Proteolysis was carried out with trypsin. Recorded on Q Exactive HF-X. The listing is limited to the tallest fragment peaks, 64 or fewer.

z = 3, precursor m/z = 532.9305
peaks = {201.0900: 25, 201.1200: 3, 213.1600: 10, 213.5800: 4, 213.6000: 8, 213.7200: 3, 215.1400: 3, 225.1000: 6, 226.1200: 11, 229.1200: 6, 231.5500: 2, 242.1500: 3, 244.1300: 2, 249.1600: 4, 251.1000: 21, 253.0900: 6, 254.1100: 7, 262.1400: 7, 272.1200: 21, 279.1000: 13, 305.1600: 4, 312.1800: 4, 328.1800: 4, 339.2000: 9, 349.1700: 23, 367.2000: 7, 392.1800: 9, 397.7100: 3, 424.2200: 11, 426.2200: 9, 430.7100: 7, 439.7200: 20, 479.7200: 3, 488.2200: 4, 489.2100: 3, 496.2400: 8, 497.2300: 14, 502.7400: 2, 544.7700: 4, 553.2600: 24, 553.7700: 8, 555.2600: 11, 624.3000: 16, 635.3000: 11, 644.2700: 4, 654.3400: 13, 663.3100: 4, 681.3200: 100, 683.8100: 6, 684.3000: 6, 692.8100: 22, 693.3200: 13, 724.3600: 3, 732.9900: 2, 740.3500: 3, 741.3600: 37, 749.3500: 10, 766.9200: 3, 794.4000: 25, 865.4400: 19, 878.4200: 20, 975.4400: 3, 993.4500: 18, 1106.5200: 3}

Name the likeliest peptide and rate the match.
VLDYIDHSVENHR (99%)

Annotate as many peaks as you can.
213.1600 -> b2; 312.1800 -> y2; 392.1800 -> internal LDY; 426.2200 -> y3; 430.7100 -> y7-H2O++; 439.7200 -> y7++; 488.2200 -> y8-H2O++; 497.2300 -> y8++; 544.7700 -> y9-H2O++; 553.7700 -> y9++; 555.2600 -> y4; 635.3000 -> y10++; 654.3400 -> y5; 683.8100 -> y11-H2O++; 684.3000 -> y11-NH3++; 692.8100 -> y11++; 740.3500 -> y12-H2O++; 741.3600 -> y6; 749.3500 -> y12++; 878.4200 -> y7; 975.4400 -> y8-H2O; 993.4500 -> y8; 1106.5200 -> y9

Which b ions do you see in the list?
b2.

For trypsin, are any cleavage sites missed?
No, none.

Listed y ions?
y2, y3, y4, y5, y6, y7, y8, y9, y10, y11 and y12.